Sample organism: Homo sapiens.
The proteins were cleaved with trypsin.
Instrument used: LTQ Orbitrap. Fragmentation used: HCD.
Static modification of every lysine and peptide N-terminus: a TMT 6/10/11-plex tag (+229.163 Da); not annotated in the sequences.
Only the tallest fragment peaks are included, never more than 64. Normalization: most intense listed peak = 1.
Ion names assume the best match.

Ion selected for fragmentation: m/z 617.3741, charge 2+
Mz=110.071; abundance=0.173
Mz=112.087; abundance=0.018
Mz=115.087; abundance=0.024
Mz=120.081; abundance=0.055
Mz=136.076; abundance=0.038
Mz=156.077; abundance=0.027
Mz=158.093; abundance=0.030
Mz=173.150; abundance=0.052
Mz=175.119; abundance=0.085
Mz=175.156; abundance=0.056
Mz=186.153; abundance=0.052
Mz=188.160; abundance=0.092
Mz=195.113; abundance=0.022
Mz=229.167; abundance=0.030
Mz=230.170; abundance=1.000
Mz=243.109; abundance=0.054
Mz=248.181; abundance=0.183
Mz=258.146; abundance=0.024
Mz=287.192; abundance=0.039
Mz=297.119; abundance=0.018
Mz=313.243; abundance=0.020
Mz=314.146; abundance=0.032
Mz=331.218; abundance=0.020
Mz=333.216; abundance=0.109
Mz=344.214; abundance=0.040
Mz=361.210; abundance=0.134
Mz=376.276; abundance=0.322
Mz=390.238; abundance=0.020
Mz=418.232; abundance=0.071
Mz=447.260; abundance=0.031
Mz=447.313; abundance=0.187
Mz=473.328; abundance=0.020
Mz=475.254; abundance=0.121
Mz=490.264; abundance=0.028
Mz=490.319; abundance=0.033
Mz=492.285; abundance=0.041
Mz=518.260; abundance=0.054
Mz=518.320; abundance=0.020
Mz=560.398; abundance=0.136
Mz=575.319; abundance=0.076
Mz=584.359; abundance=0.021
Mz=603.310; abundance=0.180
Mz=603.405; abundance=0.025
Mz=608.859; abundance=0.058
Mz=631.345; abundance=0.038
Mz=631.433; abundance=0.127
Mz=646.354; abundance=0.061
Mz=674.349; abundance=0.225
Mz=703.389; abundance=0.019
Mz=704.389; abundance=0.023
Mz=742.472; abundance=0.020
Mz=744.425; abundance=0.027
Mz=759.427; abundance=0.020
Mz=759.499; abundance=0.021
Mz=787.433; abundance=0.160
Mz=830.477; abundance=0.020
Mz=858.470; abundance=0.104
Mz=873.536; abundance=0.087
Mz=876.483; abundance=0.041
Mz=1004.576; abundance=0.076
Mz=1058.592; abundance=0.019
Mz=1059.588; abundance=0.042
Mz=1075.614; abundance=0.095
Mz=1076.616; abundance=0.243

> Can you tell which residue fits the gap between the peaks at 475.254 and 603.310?
Subtraction gives 128.056, which matches the residue mass of glutamine (Q) (128.059).

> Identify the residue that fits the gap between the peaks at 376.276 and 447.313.
The spacing of 71.037 matches alanine (A), whose residue mass is 71.037.

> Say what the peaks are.
230.170 intact tag, 314.146 NQA internal, 333.216 a1, 361.210 b1, 376.276 y1, 447.260 a2, 447.313 y2, 475.254 b2, 560.398 y3, 575.319 a3, 603.310 b3, 608.859 p-NH3^2+, 631.433 y4, 646.354 a4, 674.349 b4, 742.472 y5-NH3, 759.499 y5, 787.433 b5, 830.477 a6, 858.470 b6, 873.536 y6

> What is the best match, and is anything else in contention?
MNQALAK (secure, 99%)

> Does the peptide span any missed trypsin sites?
The peptide contains none.